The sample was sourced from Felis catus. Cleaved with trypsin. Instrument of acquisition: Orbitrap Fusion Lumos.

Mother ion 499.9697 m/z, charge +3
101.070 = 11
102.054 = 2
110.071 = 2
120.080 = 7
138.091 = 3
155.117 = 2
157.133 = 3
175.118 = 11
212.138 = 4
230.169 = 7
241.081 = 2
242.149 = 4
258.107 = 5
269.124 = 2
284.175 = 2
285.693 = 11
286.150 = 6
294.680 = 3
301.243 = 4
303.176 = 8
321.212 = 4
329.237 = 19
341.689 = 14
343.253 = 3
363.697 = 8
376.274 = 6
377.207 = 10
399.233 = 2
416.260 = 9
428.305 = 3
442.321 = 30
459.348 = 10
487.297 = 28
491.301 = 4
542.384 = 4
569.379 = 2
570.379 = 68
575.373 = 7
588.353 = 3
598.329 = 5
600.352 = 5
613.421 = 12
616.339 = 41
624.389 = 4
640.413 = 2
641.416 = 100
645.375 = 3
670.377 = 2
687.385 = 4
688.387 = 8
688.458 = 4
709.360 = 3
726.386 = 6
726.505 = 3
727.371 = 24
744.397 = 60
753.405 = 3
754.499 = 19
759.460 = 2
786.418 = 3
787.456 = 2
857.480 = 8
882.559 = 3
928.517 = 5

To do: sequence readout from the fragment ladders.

The precursor is at m/z 499.9697, its charge is 3+, and its neutral mass is 1496.887 Da.

In the y series, reading runs from the C-terminus and begins at water plus a proton (19.018):
y1 175.118: +156.100 = R
y2 303.176: +128.058 = Q
y3 416.260: +113.084 = L/I
y4 487.297: +71.037 = A
y5 616.339: +129.042 = E
y6 744.397: +128.058 = Q
y7 857.480: +113.083 = L/I
y8 928.517: +71.037 = A
The gap from the last y ion to the whole peptide (MH+) is 569.38, which corresponds to residues not identified by this step

b fragments, read from the N-terminus, starting with one proton (1.007):
b1 329.237: +328.230 = V with the terminal +229.16
b2 442.321: +113.084 = L/I
b3 570.379: +128.058 = Q
b4 641.416: +71.037 = A
b5 754.499: +113.083 = L/I
b6 882.559: +128.060 = Q

The match is (tmt)-VIQALQEALQR (calculated mass 1496.888 Da). Caveat: nothing in these steps tells L from I.

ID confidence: secure
Labelled peaks: 175.118 = y1+, 303.176 = y2+, 416.260 = y3+, 487.297 = y4+, 616.339 = y5+, 744.397 = y6+, 857.480 = y7+, 928.517 = y8+, 329.237 = b1+, 442.321 = b2+, 570.379 = b3+, 641.416 = b4+, 754.499 = b5+, 882.559 = b6+, 286.150 = y2-NH3+, 399.233 = y3-NH3+, 598.329 = y5-H2O+, 726.386 = y6-H2O+, 727.371 = y6-NH3+, 363.697 = y6-H2O++, 624.389 = b4-NH3+, 301.243 = a1+, 542.384 = a3+, 613.421 = a4+, 726.505 = a5+, 242.149 = IQ internal, 258.107 = QE internal, 101.070 = immonium Q, 102.054 = immonium E, 230.169 = tag ion